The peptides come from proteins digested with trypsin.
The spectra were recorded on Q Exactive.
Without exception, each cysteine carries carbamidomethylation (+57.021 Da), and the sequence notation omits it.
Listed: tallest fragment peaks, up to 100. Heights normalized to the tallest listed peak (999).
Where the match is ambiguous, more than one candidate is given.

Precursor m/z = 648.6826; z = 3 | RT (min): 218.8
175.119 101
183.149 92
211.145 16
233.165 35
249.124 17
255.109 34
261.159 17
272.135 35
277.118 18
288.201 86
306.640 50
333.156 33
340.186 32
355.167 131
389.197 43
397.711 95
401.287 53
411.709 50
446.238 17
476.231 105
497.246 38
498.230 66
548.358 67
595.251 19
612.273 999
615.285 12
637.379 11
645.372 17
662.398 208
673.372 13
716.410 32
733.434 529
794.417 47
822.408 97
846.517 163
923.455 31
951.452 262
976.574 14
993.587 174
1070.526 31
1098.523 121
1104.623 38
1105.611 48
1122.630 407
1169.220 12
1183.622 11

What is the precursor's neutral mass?
1943.026 Da = 3 × (m/z − 1.00728).

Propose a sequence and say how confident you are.
DRPENPIEFLANFLLR
Estimated confidence: confident

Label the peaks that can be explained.
175.12 (y1+) | 288.20 (y2+) | 401.29 (y3+) | 548.36 (y4+) | 662.40 (y5+) | 733.43 (y6+) | 846.52 (y7+) | 993.59 (y8+) | 1122.63 (y9+) | 272.14 (b2+) | 498.23 (b4+) | 612.27 (b5+) | 306.64 (b5++) | 355.17 (b6++) | 822.41 (b7+) | 411.71 (b7++) | 951.45 (b8+) | 476.23 (b8++) | 1098.52 (b9+) | 645.37 (y5-NH3+) | 716.41 (y6-NH3+) | 1104.62 (y9-H2O+) | 1105.61 (y9-NH3+) | 255.11 (b2-NH3+) | 595.25 (b5-NH3+) | 794.42 (a7+) | 923.46 (a8+) | 1070.53 (a9+) | 183.15 (PI-CO internal) | 211.15 (PI internal) | 233.17 (FL-CO internal) | 249.12 (EF-CO internal) | 261.16 (FL internal) | 277.12 (EF internal) | 333.16 (ANF internal) | 340.19 (PIE internal) | 446.24 (FLAN internal) | 497.25 (RPEN internal)